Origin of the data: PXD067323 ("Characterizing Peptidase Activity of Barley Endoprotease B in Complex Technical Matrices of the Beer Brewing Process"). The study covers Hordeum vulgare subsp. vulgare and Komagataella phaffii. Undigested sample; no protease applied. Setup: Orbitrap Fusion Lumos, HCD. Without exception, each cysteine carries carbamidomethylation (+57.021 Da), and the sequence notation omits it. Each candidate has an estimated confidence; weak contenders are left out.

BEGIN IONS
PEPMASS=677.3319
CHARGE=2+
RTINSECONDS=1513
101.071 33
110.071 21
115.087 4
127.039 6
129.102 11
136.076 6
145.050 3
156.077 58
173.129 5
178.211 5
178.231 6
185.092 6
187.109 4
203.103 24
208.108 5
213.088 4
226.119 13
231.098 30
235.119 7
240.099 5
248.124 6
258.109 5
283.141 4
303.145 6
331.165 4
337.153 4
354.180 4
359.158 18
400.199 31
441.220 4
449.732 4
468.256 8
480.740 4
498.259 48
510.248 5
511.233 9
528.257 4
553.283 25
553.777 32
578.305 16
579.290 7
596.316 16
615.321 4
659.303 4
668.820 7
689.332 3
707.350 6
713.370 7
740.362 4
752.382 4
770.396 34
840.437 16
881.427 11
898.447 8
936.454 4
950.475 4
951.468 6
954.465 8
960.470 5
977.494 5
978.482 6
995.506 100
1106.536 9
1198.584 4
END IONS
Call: TEQPQGGKQPFH
Posterior probability: 99%
PTMs: none
Calculated mass: 1352.6473 Da
Precursor error: +1.4 ppm
Matched intensity: 75%
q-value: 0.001
Peaks accounted for:
156.077 → y1
303.145 → y2
400.199 → y3
528.257 → y4
713.370 → y6
770.396 → y7
898.447 → y8
449.732 → y8 2+
995.506 → y9
498.259 → y9 2+
231.098 → b2
359.158 → b3
954.465 → b9
1198.584 → b11
510.248 → y4-H2O
511.233 → y4-NH3
881.427 → y8-NH3
441.220 → y8-NH3 2+
978.482 → y9-NH3
1106.536 → y10-NH3
553.777 → y10-NH3 2+
213.088 → b2-H2O
936.454 → b9-H2O
203.103 → a2
331.165 → a3
668.820 → precursor-NH3 2+
226.119 → int(QP)
240.099 → int(EQ-H2O)
258.109 → int(EQ)
283.141 → int(PQG)
354.180 → int(QPQ)
468.256 → int(PQGGK)
596.316 → int(PQGGKQ)
101.071 → Imm-Q
110.071 → Imm-H